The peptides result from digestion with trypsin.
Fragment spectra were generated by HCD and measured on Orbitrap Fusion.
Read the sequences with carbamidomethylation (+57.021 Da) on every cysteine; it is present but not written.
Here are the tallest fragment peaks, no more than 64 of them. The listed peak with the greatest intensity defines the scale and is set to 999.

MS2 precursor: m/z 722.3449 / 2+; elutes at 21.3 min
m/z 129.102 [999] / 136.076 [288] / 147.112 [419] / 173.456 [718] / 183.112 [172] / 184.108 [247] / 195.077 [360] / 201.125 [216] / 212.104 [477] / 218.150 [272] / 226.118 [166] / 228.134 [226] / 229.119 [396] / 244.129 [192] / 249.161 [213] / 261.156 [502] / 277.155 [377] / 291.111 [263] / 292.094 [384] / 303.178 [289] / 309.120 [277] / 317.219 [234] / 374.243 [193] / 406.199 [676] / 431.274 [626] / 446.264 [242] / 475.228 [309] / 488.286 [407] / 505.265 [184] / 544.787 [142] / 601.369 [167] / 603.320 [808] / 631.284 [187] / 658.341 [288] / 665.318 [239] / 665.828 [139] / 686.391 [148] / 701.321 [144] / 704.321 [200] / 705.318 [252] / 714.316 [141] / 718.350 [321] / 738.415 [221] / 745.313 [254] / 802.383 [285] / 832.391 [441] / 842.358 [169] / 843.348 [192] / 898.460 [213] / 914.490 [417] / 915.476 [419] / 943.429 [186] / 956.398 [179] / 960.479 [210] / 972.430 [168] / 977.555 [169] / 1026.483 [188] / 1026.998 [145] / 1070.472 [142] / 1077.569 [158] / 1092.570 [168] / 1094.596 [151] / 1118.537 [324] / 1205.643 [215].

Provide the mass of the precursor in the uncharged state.
M = (m/z − 1.00728) × 2 = 1442.675 Da.

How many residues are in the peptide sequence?
The peptide has 12 residues.

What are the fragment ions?
147.112 [y1+ +K] | 261.156 [y2+ +N] | 374.243 [y3+ +L] | 488.286 [y4+ +N] | 601.369 [y5+ +I] | 738.415 [y6+ +H] | 898.460 [y7+ +C] | 1118.537 [y9+ +GY] | 665.318 [y11++ +PN] | 212.104 [b2+ +NP] | 956.398 [b8+] | 129.102 [y1-H2O+] | 244.129 [y2-NH3+] | 195.077 [b2-NH3+] | 309.120 [b3-NH3+] | 184.108 [a2+] | 136.076 [imm(Y)]

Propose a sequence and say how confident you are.
NPNGYCHINLNK [firm, 99%]

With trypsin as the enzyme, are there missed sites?
There are none.

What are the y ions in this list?
y1, y2, y3, y4, y5, y6, y7, y9 and y11.

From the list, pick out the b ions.
b2 and b8.

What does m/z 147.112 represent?
m/z 147.112 is labelled y1+, which refers to the last residue (K), charge 1+.